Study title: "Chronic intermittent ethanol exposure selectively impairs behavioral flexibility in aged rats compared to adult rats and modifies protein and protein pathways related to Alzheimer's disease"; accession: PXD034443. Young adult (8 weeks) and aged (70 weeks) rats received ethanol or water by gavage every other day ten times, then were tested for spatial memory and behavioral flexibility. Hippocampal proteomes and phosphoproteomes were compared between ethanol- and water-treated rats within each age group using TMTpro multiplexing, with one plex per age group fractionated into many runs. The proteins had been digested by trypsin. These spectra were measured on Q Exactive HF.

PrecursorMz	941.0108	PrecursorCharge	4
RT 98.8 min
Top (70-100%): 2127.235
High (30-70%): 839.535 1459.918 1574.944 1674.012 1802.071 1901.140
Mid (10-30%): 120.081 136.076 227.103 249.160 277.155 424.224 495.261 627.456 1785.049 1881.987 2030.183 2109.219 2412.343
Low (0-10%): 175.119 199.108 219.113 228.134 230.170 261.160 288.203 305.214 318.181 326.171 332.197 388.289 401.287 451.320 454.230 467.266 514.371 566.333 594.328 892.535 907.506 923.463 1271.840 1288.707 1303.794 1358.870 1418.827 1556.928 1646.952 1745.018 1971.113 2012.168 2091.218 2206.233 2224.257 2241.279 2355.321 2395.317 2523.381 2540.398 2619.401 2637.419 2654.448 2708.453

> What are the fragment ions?
F immonium 120.08; Y immonium 136.08; y1 175.12; int. PE-CO 199.11; int. FA 219.11; int. PE 227.10; int. VQ 228.13; a2 249.16; int. LF 261.16; b2 277.16; y2 288.20; cleaved tag 305.21; int. FAV 318.18; int. PEV 326.17; int. LFA 332.20; y3 401.29; b3 424.22; int. PEVQ 454.23; a4 467.27; b4 495.26; y4 514.37; a5 566.33; b5 594.33; y5 627.46; y7 839.54; y13-H2O++ 892.54; b9 923.46; y8 1271.84; y9 1358.87; y10 1459.92; y11-H2O 1556.93; y11 1574.94; y12 1674.01; y13-NH3 1785.05; y13 1802.07; y14 1901.14; y15-H2O 2012.17; y15 2030.18; y16-H2O 2109.22; y16 2127.24; y17-NH3 2224.26; y17 2241.28; y18 2355.32; y19-NH3 2395.32; y19 2412.34; y20-NH3 2523.38; y20 2540.40; y21-NH3 2637.42; y21 2654.45; y22-NH3 2708.45

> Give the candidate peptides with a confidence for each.
YLFAVTGNGLANQGNNPEVQVDTSK[TMTpro]PDILILR 0.99